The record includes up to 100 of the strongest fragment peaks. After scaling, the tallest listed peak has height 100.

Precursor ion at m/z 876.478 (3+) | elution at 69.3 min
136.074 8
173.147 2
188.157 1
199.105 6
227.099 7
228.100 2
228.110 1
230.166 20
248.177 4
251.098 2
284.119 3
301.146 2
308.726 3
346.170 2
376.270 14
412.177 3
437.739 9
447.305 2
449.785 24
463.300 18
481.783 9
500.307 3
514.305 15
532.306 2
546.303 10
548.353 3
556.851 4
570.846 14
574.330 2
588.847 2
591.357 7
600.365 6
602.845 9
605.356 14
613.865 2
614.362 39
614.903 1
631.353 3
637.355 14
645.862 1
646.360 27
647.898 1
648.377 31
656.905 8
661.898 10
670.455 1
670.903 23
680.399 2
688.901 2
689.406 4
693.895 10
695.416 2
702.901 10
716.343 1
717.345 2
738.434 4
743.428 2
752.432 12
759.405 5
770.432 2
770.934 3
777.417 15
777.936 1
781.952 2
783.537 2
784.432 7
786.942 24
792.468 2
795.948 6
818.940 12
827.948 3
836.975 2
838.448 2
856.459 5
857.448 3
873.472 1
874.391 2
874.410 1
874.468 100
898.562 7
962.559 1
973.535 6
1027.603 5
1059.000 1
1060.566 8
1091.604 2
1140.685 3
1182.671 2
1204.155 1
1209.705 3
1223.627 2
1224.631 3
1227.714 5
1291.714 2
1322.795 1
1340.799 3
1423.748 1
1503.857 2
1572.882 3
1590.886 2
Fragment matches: y1 at 376.27, y2 at 463.30, y3 at 591.36, y4 at 648.38, y5 at 777.42, y6 at 874.47, y6^2 at 437.74, y7 at 973.54, y8 at 1060.57, y9 at 1223.63, y11 at 1423.75, b4 at 962.56, b4^2 at 481.78, b5 at 1091.60, b5^2 at 546.30, b6^2 at 602.85, b7 at 1291.71, b7^2 at 646.36, b8^2 at 702.90, b9^2 at 784.43, b10^2 at 827.95, y3-NH3 at 574.33, y4-NH3 at 631.35, y5-H2O at 759.41, y6-H2O at 856.46, y6-NH3 at 857.45, b2-CH4SO at 670.46, b3-CH4SO at 783.54, b4-CH4SO at 898.56, b5-CH4SO at 1027.60, b6-CH4SO at 1140.69, b7-CH4SO at 1227.71, b7-H2O^2 at 637.36, b8-CH4SO at 1340.80, b8-H2O^2 at 693.90, b9-CH4SO at 1503.86, b10-CH4SO at 1590.89, b10-H2O^2 at 818.94, int(PE-CO) at 199.11, int(PE) at 227.10, int(YS) at 251.10, int(PEG) at 284.12, int(PEGQ) at 412.18, Imm-Y at 136.07, cleaved tag at 230.17, y9+i at 1224.63
Proposed sequence: (+229.16)-M(+15.99)K(+229.16)IDELSLYSVPEGQSK(+229.16) - very strong, 99%
Modifications: a TMT 6/10/11-plex tag on the N-terminus, oxidation on M1, a TMT 6/10/11-plex tag on K2 and a TMT 6/10/11-plex tag on K17 | Formula: C108[13C]12H198N23[15N]3O36S | Monoisotopic mass: 2626.4496 Da | Explained intensity: 60% | Bond coverage: 13 of 16 | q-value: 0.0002 | Measured neutral mass: 2626.412 Da | Residues the ladder does not order: M1-D4

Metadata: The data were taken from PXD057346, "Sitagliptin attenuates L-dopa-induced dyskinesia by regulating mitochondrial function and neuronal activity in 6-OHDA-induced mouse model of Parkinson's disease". Species: Mus musculus. Experimental condition: run type: fraction series; material: striatum; mixed conditions: vehicle + L-dopa and sitagliptin + L-dopa; fraction: fraction 09. Proteins were cut into peptides with trypsin. Instrument used: Orbitrap Exploris 240. Fragmentation used: HCD.